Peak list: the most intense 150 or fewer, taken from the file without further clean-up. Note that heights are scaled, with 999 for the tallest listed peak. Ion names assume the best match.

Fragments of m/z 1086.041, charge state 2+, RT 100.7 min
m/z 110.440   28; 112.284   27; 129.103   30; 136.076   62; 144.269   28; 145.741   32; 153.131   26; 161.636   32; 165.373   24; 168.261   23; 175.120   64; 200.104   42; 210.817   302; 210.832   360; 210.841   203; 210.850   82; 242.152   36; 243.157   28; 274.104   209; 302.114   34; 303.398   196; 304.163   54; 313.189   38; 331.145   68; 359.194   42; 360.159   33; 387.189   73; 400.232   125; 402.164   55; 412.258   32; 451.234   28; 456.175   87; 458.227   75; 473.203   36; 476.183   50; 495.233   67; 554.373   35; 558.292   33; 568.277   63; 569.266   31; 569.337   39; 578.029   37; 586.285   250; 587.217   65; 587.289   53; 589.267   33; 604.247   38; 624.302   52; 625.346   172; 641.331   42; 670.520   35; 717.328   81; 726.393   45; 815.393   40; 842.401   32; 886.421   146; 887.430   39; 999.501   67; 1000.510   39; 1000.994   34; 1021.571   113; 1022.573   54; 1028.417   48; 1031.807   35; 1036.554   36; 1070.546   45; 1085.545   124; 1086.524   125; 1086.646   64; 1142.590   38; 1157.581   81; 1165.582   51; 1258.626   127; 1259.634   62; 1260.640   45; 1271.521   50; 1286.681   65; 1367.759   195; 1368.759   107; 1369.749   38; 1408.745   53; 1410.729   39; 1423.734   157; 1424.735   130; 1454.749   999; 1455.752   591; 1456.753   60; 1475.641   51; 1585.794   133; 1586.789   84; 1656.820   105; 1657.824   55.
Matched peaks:
- y1, 175.120
- y4, 400.232
- y6, 625.346
- y7, 726.393
- y8, 886.421
- y9, 999.501
- y10, 1070.546
- y11, 1157.581
- y12, 1258.626
- y14, 1454.749
- y15, 1585.794
- y16, 1656.820
- b3, 274.104
- b4, 387.189
- b6, 586.285
- b7, 717.328
- b6-H2O, 568.277
- a4, 359.194
- a6, 558.292
- QA internal, 200.104
- IQ internal, 242.152
- AIQ internal, 313.189
- QAM internal, 331.145
- PQPGA internal, 451.234
- b6 13C, 587.289
- y8 13C, 887.430
- y9 13C, 1000.510
- y12 13C, 1259.634
- y12 13C2, 1260.640
- y14 13C, 1455.752
- y14 13C2, 1456.753
- y15 13C, 1586.789
- y16 13C, 1657.824
Ranked matches:
  SDAIQAMPVTSAIC(+57.02)TPQPGAR - confident, 99%
Monoisotopic mass: 2170.0511 Da; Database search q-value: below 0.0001; Observed mass: 2170.067 Da; Order not shown by the fragments: S1-A3, P8-V9, P16-Q17, P18-A20

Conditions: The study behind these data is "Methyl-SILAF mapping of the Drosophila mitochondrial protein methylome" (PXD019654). This one is from Drosophila melanogaster. The peptides result from digestion with trypsin. Ions fragmented via HCD.